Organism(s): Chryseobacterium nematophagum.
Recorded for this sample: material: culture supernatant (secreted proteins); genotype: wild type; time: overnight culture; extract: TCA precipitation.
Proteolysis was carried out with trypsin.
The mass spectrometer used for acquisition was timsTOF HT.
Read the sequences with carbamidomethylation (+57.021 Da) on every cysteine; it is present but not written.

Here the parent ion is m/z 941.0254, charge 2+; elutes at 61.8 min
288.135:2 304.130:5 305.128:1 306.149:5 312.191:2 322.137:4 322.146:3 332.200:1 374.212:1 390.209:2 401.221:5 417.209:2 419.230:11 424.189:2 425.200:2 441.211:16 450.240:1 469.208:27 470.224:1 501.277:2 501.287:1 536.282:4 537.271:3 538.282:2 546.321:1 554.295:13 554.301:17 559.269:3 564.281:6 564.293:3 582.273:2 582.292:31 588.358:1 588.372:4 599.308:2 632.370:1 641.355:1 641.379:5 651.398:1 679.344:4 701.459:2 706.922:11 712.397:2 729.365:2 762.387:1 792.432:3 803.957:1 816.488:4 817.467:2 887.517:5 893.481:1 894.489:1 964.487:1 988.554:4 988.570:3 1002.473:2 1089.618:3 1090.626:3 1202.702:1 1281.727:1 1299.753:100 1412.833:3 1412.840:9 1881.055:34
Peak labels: [(588.372, "y5"), (701.459, "y6"), (816.488, "y7"), (887.517, "y8"), (988.570, "y9"), (1089.618, "y10"), (1202.702, "y11"), (1299.753, "y12"), (1412.833, "y13"), (706.922, "y13(2+)"), (322.137, "b3"), (469.208, "b4"), (582.292, "b5"), (679.344, "b6"), (792.432, "b7"), (893.481, "b8"), (1281.727, "y12-H2O"), (641.379, "y12-H2O(2+)"), (304.130, "b3-H2O"), (564.281, "b5-H2O"), (441.211, "a4"), (554.295, "a5"), (312.191, "internal PLT"), (332.200, "internal AFI"), (419.230, "internal SAFI"), (599.308, "internal PLTTAD"), (1090.626, "y10+i")]
Assignment: YSAFIPLTTADINLLTK
Estimated probability: 99%
Modified residues: none; Error: +3.6 ppm; Protein match: Uncharacterized protein (D1632_15610, A0A3M7L888); Residues: 223-239; Taxon: Chryseobacterium nematophagum; Residues the ladder does not order: Y1-A3, N13-K17